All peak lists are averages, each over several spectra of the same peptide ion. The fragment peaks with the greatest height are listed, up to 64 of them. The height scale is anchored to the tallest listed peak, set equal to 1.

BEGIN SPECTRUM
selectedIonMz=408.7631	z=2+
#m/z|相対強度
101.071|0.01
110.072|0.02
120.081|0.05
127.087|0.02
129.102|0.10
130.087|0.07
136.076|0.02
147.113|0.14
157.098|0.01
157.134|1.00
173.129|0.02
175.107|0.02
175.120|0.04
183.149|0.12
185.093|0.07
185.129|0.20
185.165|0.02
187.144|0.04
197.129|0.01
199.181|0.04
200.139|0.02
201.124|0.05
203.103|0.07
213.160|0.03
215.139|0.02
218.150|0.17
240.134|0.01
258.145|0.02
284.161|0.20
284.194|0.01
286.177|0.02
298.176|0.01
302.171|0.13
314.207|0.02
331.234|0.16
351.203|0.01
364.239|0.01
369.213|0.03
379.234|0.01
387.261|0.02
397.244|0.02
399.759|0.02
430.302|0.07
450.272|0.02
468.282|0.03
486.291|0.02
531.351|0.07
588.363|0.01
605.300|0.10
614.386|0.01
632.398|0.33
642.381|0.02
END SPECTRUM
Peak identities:
157.13: a2
632.40: y6
284.16: TTV-H2O internal
185.13: b2
218.15: y2
331.23: y3
147.11: y1
302.17: TTV internal
129.10: y1-H2O
531.35: y5
430.30: y4
185.09: TT-H2O internal
130.09: y1-NH3
203.10: TT internal
201.12: y2-NH3
187.14: IT-CO internal
468.28: b5-H2O
369.21: b4-H2O
213.16: VL internal
200.14: y2-H2O
215.14: IT internal
399.76: p-H2O++
175.11: TT-CO internal
314.21: y3-NH3
185.17: VL-CO internal
486.29: b5
286.18: b3
364.24: y7-H2O++
197.13: IT-H2O internal
284.19: VLA internal
614.39: y6-H2O
Possible sequences:
  AITTVLAK, probability 0.99
Elemental formula: C37H69N9O11; Matched intensity: 84%; Bond coverage: 6 of 7; Residues the ladder does not order: A1-I2

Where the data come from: Species sampled: Escherichia coli. Tandem mass spectra were obtained by HCD.